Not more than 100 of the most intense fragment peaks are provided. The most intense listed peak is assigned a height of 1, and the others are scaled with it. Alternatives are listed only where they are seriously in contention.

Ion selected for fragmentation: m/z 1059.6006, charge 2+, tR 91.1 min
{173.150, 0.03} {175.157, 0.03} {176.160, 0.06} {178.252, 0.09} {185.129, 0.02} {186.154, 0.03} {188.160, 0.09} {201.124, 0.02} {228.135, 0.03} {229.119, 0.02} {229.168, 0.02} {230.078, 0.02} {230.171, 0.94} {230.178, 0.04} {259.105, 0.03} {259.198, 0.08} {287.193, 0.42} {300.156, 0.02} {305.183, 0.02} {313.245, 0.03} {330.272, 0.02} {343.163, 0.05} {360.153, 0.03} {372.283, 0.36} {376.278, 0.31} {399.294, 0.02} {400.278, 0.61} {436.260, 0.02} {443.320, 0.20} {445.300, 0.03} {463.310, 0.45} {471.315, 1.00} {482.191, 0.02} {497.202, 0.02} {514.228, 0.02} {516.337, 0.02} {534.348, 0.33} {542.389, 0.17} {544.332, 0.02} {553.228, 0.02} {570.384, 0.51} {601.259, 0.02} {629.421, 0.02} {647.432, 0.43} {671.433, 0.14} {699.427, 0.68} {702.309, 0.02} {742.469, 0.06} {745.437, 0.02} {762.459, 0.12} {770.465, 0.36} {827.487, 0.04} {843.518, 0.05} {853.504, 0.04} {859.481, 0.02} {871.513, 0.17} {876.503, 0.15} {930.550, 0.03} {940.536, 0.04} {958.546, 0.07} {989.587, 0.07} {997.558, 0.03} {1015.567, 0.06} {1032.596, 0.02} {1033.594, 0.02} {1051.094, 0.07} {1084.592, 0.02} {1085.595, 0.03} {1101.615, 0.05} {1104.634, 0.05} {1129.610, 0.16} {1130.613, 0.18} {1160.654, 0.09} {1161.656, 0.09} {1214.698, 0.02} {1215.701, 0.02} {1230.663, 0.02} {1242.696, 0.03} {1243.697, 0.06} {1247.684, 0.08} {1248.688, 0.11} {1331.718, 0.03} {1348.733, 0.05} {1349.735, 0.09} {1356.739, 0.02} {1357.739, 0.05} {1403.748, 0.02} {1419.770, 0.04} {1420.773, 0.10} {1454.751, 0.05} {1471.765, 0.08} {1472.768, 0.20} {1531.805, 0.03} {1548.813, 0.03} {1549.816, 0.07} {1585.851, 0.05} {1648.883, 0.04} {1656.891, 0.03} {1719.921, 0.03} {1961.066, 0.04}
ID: [TMT6plex]-GLAVEATSGNLNDLASK[TMT6plex] 0.99
Modified residues: a TMT 6/10/11-plex tag on the N-terminus and a TMT 6/10/11-plex tag on K17 | Calculated monoisotopic mass: 2117.1734 Da | Error: +6.3 ppm | Explained intensity: 86% | Bond coverage: 16 of 16 | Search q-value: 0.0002 | Protein: Large ribosomal subunit protein bL9 (rplI, B8G0I9) | Species: Desulfitobacterium hafniense | Measured neutral mass: 2117.187 Da | Order not shown by the fragments: none
Identified fragments: 376.28 = y1 | 463.31 = y2 | 534.35 = y3 | 647.43 = y4 | 762.46 = y5 | 876.50 = y6 | 989.59 = y7 | 1160.65 = y9 | 1247.68 = y10 | 1348.73 = y11 | 1419.77 = y12 | 1548.81 = y13 | 287.19 = b1 | 400.28 = b2 | 471.32 = b3 | 570.38 = b4 | 699.43 = b5 | 770.47 = b6 | 871.51 = b7 | 958.55 = b8 | 1015.57 = b9 | 1129.61 = b10 | 1242.70 = b11 | 1356.74 = b12 | 1471.77 = b13 | 445.30 = y2-H2O | 516.34 = y3-H2O | 629.42 = y4-H2O | 745.44 = y5-NH3 | 859.48 = y6-NH3 | 1230.66 = y10-NH3 | 1331.72 = y11-NH3 | 853.50 = b7-H2O | 940.54 = b8-H2O | 997.56 = b9-H2O | 1454.75 = b13-NH3 | 259.20 = a1 | 372.28 = a2 | 443.32 = a3 | 542.39 = a4 | 671.43 = a5 | 742.47 = a6 | 843.52 = a7 | 930.55 = a8 | 1101.62 = a10 | 1214.70 = a11 | 1051.09 = p-NH3(2+) | 185.13 = internal LA | 201.12 = internal VE-CO | 228.14 = internal NL | 229.12 = internal VE | 230.08 = internal ND | 259.11 = internal SGN | 300.16 = internal AVE | 343.16 = internal LND | 360.15 = internal TSGN | 230.17 = whole tag | 1130.61 = b10 iso1 | 1161.66 = y9 iso1 | 1215.70 = a11 iso1 | 1248.69 = y10 iso1 | 1349.74 = y11 iso1

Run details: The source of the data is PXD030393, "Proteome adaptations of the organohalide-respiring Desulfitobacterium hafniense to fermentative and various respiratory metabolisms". The sample comes from Desulfitobacterium hafniense DCB-2. Experimental condition: strain: DCB-2; material: cells; extract: OFF-Gel peptide fraction; fraction: 02. The proteins underwent trypsin digestion. Instrument: Orbitrap Fusion Lumos; fragmentation: HCD.